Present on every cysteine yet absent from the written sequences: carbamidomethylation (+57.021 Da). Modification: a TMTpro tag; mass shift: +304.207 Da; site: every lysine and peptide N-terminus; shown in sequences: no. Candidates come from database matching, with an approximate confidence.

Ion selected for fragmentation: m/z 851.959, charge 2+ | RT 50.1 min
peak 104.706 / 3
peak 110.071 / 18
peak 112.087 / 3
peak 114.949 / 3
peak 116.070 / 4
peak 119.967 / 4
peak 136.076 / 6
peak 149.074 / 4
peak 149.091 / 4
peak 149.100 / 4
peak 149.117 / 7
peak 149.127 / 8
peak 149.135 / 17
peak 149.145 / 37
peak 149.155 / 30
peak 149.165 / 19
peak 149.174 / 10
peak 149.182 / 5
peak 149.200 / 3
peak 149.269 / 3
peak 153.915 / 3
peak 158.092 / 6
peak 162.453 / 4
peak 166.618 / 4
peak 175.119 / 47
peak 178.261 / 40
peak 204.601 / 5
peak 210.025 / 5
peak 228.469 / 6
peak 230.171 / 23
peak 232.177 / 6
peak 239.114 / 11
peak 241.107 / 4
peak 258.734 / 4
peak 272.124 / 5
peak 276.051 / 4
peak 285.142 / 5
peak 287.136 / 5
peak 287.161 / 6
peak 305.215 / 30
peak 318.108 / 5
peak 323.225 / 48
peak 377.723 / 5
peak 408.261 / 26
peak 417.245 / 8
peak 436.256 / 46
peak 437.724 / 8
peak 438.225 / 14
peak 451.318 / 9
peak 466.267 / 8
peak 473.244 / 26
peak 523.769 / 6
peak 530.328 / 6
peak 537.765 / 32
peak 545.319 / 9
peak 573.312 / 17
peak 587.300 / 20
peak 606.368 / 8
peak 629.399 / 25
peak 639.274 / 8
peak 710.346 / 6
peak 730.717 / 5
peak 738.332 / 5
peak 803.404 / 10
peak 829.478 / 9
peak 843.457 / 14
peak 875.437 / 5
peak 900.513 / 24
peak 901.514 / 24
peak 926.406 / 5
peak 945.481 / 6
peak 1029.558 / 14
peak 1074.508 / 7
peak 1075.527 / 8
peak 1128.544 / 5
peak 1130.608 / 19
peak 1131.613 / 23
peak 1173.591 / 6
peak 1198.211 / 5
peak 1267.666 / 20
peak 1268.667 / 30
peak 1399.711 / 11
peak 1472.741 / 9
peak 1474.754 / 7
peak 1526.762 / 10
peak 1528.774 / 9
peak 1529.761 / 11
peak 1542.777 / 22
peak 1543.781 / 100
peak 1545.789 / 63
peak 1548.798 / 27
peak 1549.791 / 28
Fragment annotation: immonium H at 110.071, immonium R-NH3 at 112.087, y1-NH3 at 158.092, y1 at 175.119, int(EAA) at 272.124, y2-NH3 at 287.136, whole tag at 305.215, a1 at 408.261, y3 at 417.245, b1 at 436.256, b6^2+ at 473.244, y4 at 530.328, b7^2+ at 537.765, a2 at 545.319, b2 at 573.312, b8^2+ at 587.300, y5 at 629.399, b4 at 803.404, y7 at 829.478, precursor-NH3^2+ at 843.457, y8 at 900.513, y8 isotope at 901.514, b6 at 945.481, y9 at 1029.558, y10 at 1130.608, y10 isotope at 1131.613, b8 at 1173.591, y11 at 1267.666, b9-H2O at 1268.667
Candidates, best first:
- MHTEAAEVLLER (confidence 0.99)
PTMs: only the fixed ones | Chemical formula: C67[13C]7H124N18[15N]2O23S | Matched intensity: 41% | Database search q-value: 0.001 | Protein match: 3-hydroxyisobutyryl-CoA hydrolase, mitochondrial (Hibch, Q8QZS1) | Measured neutral mass: 1701.903 Da

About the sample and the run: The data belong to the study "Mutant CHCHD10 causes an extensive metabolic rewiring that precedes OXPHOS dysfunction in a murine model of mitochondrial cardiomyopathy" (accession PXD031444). Source organism: Mus musculus. The sample: material: heart. Digestion was done with trypsin. The fragmentation method was HCD, and the measurements were made on Orbitrap Fusion Lumos.